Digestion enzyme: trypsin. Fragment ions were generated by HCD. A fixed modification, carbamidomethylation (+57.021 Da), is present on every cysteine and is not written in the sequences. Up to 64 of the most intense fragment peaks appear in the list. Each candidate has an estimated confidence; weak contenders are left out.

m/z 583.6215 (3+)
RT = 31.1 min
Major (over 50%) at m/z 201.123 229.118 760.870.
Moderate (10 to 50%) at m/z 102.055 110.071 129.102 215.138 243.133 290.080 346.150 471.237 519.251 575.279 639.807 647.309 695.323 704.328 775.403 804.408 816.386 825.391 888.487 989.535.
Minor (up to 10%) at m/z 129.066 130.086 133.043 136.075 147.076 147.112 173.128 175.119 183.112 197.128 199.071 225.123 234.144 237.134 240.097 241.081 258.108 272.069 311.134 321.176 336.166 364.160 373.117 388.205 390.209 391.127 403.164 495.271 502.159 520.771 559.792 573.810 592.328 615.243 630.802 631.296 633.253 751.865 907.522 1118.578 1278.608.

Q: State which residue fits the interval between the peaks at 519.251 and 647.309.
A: Delta = 128.058; match: glutamine (Q) (residue mass 128.059).

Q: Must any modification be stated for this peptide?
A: No reportable modification.

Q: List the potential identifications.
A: VELECETIKQENTR, probability 99%

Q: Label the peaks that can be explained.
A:
imm E 102.06
imm C(cam) 133.04
y(1)+ 175.12
int. TI-H2O 197.13
a(2)+ 201.12
int. TI 215.14
int. EL-H2O 225.12
b(2)+ 229.12
int. QE-H2O 240.10
int. EL 243.13
int. QE 258.11
int. EC-H2O 272.07
int. EC 290.08
int. CET-H2O 373.12
y(6)++ 388.21
y(3)+ 390.21
int. CET 391.13
int. LEC 403.16
y(8)++ 495.27
y(4)+ 519.25
y(9)++ 559.79
y(10)-H2O++ 630.80
y(10)-NH3++ 631.30
y(10)++ 639.81
y(5)+ 647.31
y(11)-H2O++ 695.32
y(11)++ 704.33
y(12)-H2O++ 751.87
y(12)++ 760.87
y(6)+ 775.40
y(13)-H2O++ 816.39
y(13)++ 825.39
y(7)+ 888.49
y(8)+ 989.54
y(9)+ 1118.58
y(10)+ 1278.61

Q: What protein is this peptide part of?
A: Kinetochore protein NDC80 homolog (NDC80, O14777), residues 338 to 351.

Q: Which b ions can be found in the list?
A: b2.

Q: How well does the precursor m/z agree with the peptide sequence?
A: The error is +0.9 ppm, given a calculated m/z of 583.6210.